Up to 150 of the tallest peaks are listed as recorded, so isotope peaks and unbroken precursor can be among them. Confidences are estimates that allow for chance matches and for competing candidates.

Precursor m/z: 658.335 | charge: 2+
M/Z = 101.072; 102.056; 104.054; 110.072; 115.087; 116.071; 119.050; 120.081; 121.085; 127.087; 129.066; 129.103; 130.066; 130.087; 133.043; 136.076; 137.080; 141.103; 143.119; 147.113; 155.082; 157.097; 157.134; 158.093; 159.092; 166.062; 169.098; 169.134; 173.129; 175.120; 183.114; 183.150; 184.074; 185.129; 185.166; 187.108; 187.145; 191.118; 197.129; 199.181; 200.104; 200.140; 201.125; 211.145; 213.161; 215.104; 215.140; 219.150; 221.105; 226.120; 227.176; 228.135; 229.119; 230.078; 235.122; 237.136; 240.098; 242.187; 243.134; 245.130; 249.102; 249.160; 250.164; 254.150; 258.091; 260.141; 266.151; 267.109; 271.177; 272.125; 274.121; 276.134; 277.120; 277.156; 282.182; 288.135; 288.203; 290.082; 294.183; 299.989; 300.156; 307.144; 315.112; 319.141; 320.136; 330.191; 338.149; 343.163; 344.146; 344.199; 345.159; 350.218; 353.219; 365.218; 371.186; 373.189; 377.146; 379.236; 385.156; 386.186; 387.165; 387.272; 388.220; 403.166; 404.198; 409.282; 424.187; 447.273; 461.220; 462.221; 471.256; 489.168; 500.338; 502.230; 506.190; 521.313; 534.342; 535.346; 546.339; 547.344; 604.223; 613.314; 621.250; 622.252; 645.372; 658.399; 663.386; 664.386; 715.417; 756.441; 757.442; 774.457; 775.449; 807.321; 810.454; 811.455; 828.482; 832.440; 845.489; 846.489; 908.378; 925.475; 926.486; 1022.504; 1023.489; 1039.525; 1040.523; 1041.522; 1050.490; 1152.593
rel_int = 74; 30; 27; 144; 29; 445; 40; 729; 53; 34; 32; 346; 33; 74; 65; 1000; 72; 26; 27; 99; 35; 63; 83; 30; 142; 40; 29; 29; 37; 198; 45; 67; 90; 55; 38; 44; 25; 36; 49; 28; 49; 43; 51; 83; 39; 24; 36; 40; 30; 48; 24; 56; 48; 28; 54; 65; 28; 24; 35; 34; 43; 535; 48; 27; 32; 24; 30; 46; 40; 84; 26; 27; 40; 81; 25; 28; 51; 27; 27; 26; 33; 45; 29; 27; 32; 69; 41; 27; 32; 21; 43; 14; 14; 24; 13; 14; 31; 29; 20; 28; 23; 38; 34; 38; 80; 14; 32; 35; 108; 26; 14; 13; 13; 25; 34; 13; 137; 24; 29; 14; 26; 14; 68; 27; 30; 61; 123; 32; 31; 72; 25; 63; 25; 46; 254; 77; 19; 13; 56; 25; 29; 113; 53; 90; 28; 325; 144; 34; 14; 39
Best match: YLNDFEFVLR, firm, 99%
Theoretical neutral mass: 1314.6608 Da; Intensity explained: 48%; Bond coverage: 8 of 9; Source protein: DNA-directed RNA polymerase subunit (NCU01638, F5HFM2); Location: 1089-1098; Taxon: Neurospora crassa; Residues whose order the peaks leave open: Y1-L2
Matched peaks: 102.06 imm E, 120.08 imm F, 121.09 imm F isotope, 136.08 imm Y, 137.08 imm Y isotope, 158.09 y1-NH3+, 175.12 y1+, 185.17 int VL-CO, 200.14 int LN-CO, 213.16 int VL, 228.14 int LN, 230.08 int ND, 249.16 a2+, 250.16 a2+ isotope, 271.18 y2-NH3+, 277.12 int FE, 277.16 b2+, 288.20 y2+, 343.16 int LND, 373.19 b3-H2O+, 377.15 int NDF, 387.27 y3+, 424.19 int FEF, 506.19 int NDFE, 534.34 y4+, 535.35 y4+ isotope, 645.37 y5-H2O+, 663.39 y5+, 664.39 y5+ isotope, 810.45 y6+, 811.46 y6+ isotope, 925.48 y7+, 926.49 y7+ isotope, 1022.50 y8-NH3+, 1039.53 y8+, 1040.52 y8+ isotope, 1041.52 y8+ 2nd isotope

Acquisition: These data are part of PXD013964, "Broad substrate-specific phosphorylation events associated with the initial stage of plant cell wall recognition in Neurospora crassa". Sample species: Neurospora crassa. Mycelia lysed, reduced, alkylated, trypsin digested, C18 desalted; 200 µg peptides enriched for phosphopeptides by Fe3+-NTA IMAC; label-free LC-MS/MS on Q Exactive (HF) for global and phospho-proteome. The sample: strain: FGSC 2489; genotype: wild type; medium: Vogel's salts, pre-grown on 2% sucrose; treatment: cellobiose; dose: 0.5%; time: 2 minute. Protease: trypsin.